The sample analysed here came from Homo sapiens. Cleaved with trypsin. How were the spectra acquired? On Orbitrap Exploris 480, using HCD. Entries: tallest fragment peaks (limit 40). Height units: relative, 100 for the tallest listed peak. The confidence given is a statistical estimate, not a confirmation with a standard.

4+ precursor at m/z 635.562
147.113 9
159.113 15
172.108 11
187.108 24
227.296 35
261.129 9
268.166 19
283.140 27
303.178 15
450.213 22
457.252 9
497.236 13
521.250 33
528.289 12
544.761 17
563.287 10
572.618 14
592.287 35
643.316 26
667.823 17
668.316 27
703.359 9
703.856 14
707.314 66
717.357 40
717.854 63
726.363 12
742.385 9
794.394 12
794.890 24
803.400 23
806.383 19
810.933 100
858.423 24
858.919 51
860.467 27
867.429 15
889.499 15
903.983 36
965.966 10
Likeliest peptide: QPQFISRDWHGVPGQVDAAM[+15.9949]AGR [fairly confident, 90%]
PTMs: oxidation on M20
Bond coverage: 8 of 22
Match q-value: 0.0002
Neutral mass: 2538.219 Da
Ion assignments:
ion	m/z
y5^2	261.129
int(PGQ)	283.140
y3	303.178
y4	450.213
y5-CH4SO	457.252
int(PGQVD)	497.236
y5	521.250
y6-CH4SO	528.289
y11^2	544.761
y6	592.287
y7-CH4SO	643.316
b11-H2O^2	667.823
b11-NH3^2	668.316
y7	707.314
b12-H2O^2	717.357
b12-NH3^2	717.854
b12^2	726.363
y8-CH4SO	742.385
b14-H2O^2	794.394
b14-NH3^2	794.890
b14^2	803.400
y8	806.383
b15-H2O^2	858.423
b15-NH3^2	858.919
b15^2	867.429
b17-NH3^2	965.966